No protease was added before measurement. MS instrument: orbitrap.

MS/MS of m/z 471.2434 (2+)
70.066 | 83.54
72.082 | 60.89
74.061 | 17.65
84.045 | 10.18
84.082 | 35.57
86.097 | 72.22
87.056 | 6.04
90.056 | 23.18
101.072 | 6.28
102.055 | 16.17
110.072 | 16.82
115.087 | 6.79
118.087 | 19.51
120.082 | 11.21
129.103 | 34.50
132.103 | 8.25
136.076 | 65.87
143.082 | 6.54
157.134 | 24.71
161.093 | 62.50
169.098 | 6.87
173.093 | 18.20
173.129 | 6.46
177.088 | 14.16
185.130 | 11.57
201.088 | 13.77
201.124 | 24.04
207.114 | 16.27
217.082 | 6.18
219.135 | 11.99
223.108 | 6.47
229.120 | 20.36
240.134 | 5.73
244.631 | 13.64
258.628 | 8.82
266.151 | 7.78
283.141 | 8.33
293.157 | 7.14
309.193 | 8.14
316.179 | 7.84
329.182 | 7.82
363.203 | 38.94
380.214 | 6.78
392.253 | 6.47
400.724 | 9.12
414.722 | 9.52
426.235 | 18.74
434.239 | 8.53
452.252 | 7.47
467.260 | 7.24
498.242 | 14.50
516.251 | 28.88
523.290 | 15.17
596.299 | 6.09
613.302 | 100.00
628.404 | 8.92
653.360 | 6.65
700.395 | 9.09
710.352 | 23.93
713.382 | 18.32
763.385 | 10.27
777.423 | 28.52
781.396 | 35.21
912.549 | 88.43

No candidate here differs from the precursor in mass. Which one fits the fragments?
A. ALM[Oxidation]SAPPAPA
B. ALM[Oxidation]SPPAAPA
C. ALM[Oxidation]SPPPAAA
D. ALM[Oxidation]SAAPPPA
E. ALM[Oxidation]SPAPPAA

Option: C; peptide: ALM[Oxidation]SPPPAAA. Per candidate, the matched b and y ions number 4 for A, 7 for B, 10 for C, 4 for D and 7 for E.

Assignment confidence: 99%
Annotation: 70.07 = immonium P | 86.10 = immonium L/I | 90.06 = y1+ | 143.08 = y2-H2O+ | 157.13 = a2+ | 161.09 = y2+ | 169.10 = int(PA) | 185.13 = b2+ | 240.13 = int(PAA) | 266.15 = int(PPA) | 329.18 = y4+ | 363.20 = int(PPPA) | 426.24 = y5+ | 434.24 = int(PPPAA) | 452.25 = b5-CH4SO+ | 498.24 = b5-H2O+ | 516.25 = b5+ | 523.29 = y6+ | 613.30 = b6+ | 710.35 = b7+ | 763.39 = b8-H2O+ | 781.40 = b8+